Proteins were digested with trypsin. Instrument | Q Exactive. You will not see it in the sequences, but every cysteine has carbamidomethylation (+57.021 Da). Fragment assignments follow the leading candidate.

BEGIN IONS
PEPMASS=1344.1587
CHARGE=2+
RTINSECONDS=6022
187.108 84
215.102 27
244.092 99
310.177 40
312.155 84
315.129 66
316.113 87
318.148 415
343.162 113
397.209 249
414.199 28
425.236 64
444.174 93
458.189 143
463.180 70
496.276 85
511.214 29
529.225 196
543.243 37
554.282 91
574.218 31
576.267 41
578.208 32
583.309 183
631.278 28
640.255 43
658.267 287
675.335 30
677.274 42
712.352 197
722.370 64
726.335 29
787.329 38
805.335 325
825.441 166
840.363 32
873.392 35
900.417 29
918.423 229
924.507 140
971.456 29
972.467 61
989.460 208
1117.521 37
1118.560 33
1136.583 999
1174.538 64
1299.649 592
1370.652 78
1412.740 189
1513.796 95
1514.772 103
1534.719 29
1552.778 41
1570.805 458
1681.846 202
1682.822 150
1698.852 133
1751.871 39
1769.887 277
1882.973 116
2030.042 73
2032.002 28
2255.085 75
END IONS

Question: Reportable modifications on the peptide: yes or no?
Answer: No, nothing to report.

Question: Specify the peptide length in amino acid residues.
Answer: Its length is 24 residues.

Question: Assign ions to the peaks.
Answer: a2 = 187.108 | b2 = 215.102 | int. QD = 244.092 | y2 = 310.177 | int. PDV = 312.155 | int. QDA = 315.129 | int. DAE = 316.113 | b3 = 343.162 | y3 = 397.209 | int. VQDA = 414.199 | int. QDAE = 444.174 | b4 = 458.189 | int. DAEF = 463.180 | y4 = 496.276 | b5-H2O = 511.214 | b5 = 529.225 | int. PDVIE = 554.282 | y5 = 583.309 | b6-H2O = 640.255 | b6 = 658.267 | y6 = 712.352 | b7-H2O = 787.329 | b7 = 805.335 | y7 = 825.441 | b8-H2O = 900.417 | b8 = 918.423 | y8 = 924.507 | b9-H2O = 971.456 | b9 = 989.460 | b10 = 1117.521 | y10-H2O = 1118.560 | y10 = 1136.583 | b11 = 1174.538 | y11 = 1299.649 | b13-H2O = 1370.652 | y12 = 1412.740 | y13 = 1513.796 | b14-NH3 = 1534.719 | y14-H2O = 1552.778 | y14 = 1570.805 | y15-NH3 = 1681.846 | y15 = 1698.852 | y16-H2O = 1751.871 | y16 = 1769.887 | y17 = 1882.973 | y18 = 2030.042

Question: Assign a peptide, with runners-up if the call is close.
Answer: DVQDAEFLAQGTLYPDVIESVSYK
Certainty: 0.99

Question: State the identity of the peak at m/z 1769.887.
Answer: The m/z 1769.887 peak is y16, meaning the last 16 residues (AQGTLYPDVIESVSYK), charge 1+.

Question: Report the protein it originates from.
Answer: GMP synthase [glutamine-hydrolyzing] (guaA, Q1D5W6), residues 318 to 341.